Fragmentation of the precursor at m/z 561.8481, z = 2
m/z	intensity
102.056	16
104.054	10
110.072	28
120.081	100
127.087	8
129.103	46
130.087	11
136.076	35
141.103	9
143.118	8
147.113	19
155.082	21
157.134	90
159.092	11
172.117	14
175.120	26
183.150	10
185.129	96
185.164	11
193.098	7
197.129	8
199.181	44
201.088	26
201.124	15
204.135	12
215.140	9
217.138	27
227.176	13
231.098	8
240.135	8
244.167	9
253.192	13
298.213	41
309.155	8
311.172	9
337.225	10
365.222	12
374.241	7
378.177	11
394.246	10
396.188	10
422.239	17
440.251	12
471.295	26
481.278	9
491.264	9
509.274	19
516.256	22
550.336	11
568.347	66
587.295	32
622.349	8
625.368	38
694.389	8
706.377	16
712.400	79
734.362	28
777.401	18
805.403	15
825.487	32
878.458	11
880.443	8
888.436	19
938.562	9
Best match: AIIISGPPGIGK (99%)
PTMs: none | Chemical formula: C52H91N13O14 | Mass error: +0.7 ppm | Explained intensity: 44% | Protein match: Replication factor C subunit 1 (NCU06767, Q7SCC0)
Fragment annotation: 147.113 [y1+] | 204.135 [y2+] | 374.241 [y4+] | 471.295 [y5+] | 568.347 [y6+] | 625.368 [y7+] | 712.400 [y8+] | 825.487 [y9+] | 938.562 [y10+] | 185.129 [b2+] | 298.213 [b3+] | 129.103 [y1-H2O+] | 130.087 [y1-NH3+] | 694.389 [y8-H2O+] | 157.134 [a2+] | 309.155 [int GPPG] | 365.222 [int PPGI] | 422.239 [int PPGIG]

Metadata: Sample species: Neurospora crassa. The peptides come from proteins digested with trypsin. Acquisition instrument: Q Exactive.